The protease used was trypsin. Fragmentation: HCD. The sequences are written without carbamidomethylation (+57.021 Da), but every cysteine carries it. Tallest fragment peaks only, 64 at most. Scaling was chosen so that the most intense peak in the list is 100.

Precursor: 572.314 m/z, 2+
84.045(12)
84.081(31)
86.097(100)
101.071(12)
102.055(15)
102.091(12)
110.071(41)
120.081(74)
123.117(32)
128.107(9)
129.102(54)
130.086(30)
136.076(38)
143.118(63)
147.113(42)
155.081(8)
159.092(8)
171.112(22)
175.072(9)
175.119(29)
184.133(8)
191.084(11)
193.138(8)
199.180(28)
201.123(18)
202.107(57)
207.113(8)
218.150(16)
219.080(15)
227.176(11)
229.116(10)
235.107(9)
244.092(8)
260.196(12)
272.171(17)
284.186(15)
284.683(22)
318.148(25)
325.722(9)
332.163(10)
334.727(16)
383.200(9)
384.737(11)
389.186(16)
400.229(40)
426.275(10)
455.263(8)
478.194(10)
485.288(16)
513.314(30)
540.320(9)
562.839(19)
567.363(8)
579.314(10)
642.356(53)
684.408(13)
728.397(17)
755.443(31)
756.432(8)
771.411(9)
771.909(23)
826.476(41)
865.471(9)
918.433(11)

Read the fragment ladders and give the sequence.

The precursor appears at m/z 572.314 with charge 2+; its neutral mass is 1142.613 Da.

Reading the y ions from the C-terminus, with water plus a proton (19.018) as the start:
y1 175.119: +156.101 = R
y3 400.229: +225.110 = possibly P + Q
y4 513.314: +113.085 = L/I
y5 642.356: +129.042 = E
y6 755.443: +113.087 = L/I
y7 826.476: +71.033 = A
Mass difference, last y ion to MH+: 317.14 = an unread stretch

The b-ion series, read from the N-terminus, with a start of 1.007 (one proton):
b2 171.112: +170.105 = possibly A + V, or G + L/I
b3 318.148: +147.036 = M(+15.99)
b4 389.186: +71.038 = A

The steps fix <gap 170.105>M[Oxidation]ALEL<gap 225.110>R, where a mass stands for residues that they leave open. L = Leu or Ile.

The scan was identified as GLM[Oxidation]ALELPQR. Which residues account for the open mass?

Gap 170.105 -> GL (170.106)
Gap 225.110 -> PQ (225.111)
The peptide's calculated mass is 1142.612 Da.

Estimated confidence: almost certain
Annotation:
175.119 y1
400.229 y3
513.314 y4
642.356 y5
755.443 y6
826.476 y7
171.112 b2
318.148 b3
389.186 b4
383.200 y3-NH3
143.118 a2
332.163 internal-LM[Oxidation]A
84.045 immonium E-H2O
86.097 immonium L/I
101.071 immonium Q
102.055 immonium E